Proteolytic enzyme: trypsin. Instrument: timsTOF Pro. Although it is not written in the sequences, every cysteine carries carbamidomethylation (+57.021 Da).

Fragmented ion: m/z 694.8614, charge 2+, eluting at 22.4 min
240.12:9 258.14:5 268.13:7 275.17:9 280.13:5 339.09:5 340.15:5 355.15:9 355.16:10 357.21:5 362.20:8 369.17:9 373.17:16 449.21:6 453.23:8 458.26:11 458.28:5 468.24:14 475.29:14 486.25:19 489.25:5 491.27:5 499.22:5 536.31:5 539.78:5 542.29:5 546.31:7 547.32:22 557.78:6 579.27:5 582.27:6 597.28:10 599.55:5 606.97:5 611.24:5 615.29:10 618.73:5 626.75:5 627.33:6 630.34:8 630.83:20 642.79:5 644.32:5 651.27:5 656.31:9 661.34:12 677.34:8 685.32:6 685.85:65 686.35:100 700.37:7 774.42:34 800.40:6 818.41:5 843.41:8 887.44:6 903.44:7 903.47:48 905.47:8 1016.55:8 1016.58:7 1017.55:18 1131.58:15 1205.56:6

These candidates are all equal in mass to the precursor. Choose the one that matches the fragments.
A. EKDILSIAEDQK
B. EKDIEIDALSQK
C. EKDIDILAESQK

Option B. Matching the b and y ions to the spectrum gives 9 for A, 15 for B and 10 for C.

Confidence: 99%
Annotation:
258.14: b2
275.17: y2
355.16: b3-H2O
362.20: y3
373.17: b3
449.21: b8-NH3++
458.26: y4-NH3
468.24: b4-H2O
475.29: y4
486.25: b4
546.31: y5
557.78: b10++
597.28: b5-H2O
615.29: b5
630.34: y11++
644.32: y6-NH3
661.34: y6
685.85: precursor-H2O++
686.35: precursor-NH3++
774.42: y7
843.41: b7
903.47: y8
1016.55: y9
1131.58: y10